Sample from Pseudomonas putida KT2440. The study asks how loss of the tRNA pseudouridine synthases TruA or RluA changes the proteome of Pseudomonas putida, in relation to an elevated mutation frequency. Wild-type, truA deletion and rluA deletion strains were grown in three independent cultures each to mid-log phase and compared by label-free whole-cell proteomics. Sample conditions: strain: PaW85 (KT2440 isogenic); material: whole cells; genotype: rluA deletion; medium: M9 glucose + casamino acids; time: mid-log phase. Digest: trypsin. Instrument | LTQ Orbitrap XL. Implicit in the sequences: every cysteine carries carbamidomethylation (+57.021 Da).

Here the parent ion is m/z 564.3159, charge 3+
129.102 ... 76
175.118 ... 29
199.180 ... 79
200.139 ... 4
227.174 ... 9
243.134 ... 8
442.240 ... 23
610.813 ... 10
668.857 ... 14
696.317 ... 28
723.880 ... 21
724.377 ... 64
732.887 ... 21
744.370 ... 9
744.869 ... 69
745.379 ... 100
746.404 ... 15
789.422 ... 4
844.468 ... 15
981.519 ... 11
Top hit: IIQVQQHVTNNQIR
Reliability: 0.90
Chemical formula: C72H123N25O22
Mass error: -0.9 ppm
Explained intensity: 46%
Bond coverage: 6 of 13
From protein: Flagellar biosynthesis protein FlgN (PP_4396, Q88EQ7)
Residues whose order the peaks leave open: V4-Q6, V8-I13
Fragment ions: 175.118 is y1, 199.180 is a2, 227.174 is b2, 610.813 is y10-NH3 2+, 668.857 is y11 2+, 723.880 is y12-H2O 2+, 724.377 is y12-NH3 2+, 732.887 is y12 2+, 789.422 is y13 2+, 844.468 is y7, 981.519 is y8